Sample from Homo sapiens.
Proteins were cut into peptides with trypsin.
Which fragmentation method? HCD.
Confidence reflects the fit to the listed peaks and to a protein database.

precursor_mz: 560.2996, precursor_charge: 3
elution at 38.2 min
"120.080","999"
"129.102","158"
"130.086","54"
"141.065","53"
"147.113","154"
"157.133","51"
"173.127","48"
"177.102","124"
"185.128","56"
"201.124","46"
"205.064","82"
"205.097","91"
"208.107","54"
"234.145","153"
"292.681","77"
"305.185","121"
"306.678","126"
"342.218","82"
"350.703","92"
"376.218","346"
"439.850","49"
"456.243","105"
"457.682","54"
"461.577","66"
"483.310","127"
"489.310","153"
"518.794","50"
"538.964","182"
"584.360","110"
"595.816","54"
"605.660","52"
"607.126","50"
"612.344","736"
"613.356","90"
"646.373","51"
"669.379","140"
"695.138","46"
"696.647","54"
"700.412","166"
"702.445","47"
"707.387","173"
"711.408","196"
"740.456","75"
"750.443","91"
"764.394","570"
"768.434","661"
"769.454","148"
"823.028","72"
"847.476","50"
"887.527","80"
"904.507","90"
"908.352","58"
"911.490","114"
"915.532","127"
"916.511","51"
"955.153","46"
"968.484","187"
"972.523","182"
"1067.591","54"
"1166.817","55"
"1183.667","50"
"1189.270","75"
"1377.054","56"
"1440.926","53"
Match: GGRVLEVGFGM[Oxidation]AIAASK
Confidence in the match: confident
Calculated monoisotopic mass: 1677.8872 Da
Mass error: -6.1 ppm
Explained intensity: 65%
Bonds covered: 11 of 16
Taxon: Homo sapiens
Stretches of unproven order: G1-L5, M11-A12
Labelled peaks: 120.08 -> imm(F), 612.34 -> b6, 768.43 -> b8, 764.39 -> y8, 376.22 -> y4, 711.41 -> b7, 968.48 -> y10, 972.52 -> b10, 707.39 -> y7, 129.10 -> y1-H2O, 147.11 -> y1, 234.15 -> y2, 489.31 -> y5, 483.31 -> b5, 306.68 -> b6++, 177.10 -> b4-NH3++, 305.19 -> y3, 456.24 -> y9++, 205.10 -> internal-GF, 205.06 -> internal-GM[Oxidation], 185.13 -> internal-AI, 130.09 -> y1-NH3, 157.13 -> internal-AI-CO